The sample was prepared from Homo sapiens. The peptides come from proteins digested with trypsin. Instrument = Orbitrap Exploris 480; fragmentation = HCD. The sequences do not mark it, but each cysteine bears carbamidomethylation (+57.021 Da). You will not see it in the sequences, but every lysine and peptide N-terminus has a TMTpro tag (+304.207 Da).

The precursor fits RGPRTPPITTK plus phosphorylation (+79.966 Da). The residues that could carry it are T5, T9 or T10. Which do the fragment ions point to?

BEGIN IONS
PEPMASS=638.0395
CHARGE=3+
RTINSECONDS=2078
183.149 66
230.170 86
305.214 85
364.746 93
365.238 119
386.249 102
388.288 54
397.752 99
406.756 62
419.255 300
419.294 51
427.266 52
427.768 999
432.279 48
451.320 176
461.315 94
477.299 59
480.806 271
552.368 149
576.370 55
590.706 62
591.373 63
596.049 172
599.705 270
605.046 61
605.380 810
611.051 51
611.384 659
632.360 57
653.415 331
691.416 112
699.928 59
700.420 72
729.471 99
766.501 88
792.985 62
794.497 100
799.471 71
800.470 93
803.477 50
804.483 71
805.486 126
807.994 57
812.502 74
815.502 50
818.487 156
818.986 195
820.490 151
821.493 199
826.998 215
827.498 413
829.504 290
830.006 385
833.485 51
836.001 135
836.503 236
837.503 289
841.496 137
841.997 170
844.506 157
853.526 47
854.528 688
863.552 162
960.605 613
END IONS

T5 is the modified position, so the peptide reads RGPRT[Phospho]PPITTK. Fits T5, not T9: y6++ at 480.806, y3 at 653.415 and y6 at 960.605. The evidence from y6++ at 480.806, y3 at 653.415 and y6 at 960.605 fits T5 and not T10.

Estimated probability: 0.99
Peak annotations:
| m/z | ion |
|---|---|
| 305.21 | cleaved tag |
| 386.25 | b4++ |
| 427.77 | b5-H3PO4++ |
| 432.28 | y5++ |
| 451.32 | y1 |
| 461.32 | b1 |
| 480.81 | y6++ |
| 552.37 | y2 |
| 605.38 | parent-H3PO4+++ |
| 632.36 | parent-NH3+++ |
| 653.42 | y3 |
| 766.50 | y4 |
| 854.53 | b5-H3PO4 |
| 863.55 | y5 |
| 960.61 | y6 |